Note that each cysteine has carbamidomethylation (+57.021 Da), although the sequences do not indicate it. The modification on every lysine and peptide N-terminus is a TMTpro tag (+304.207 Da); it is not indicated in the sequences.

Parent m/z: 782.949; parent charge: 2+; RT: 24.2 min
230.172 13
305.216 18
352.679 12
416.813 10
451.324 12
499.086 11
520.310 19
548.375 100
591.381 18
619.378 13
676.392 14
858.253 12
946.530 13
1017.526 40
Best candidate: SQVGPEDPK
Confidence in the match: 0.99
Other contenders: none close
PTMs: only the fixed ones | Formula: C56[13C]14H115N13[15N]4O22 | Calculated monoisotopic mass: 1563.8754 Da | Share of listed intensity explained: 76% | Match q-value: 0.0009 | Protein match: Opioid growth factor receptor (Ogfr, Q99PG2) | Stretches of unproven order: S1-Q2, G4-D7
Peak identities:
mz,ion
305.22,intact tag
451.32,y1
520.31,b2
548.38,y2
591.38,a3
619.38,b3
946.53,y6
1017.53,b7

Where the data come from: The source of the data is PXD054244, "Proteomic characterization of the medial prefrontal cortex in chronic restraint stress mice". The sample derives from Mus musculus. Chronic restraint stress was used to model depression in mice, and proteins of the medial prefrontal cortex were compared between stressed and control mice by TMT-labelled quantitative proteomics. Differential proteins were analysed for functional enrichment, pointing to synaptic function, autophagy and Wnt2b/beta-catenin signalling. The sample: material: medial prefrontal cortex. Digestion: trypsin. Spectra were acquired on Orbitrap Fusion Lumos.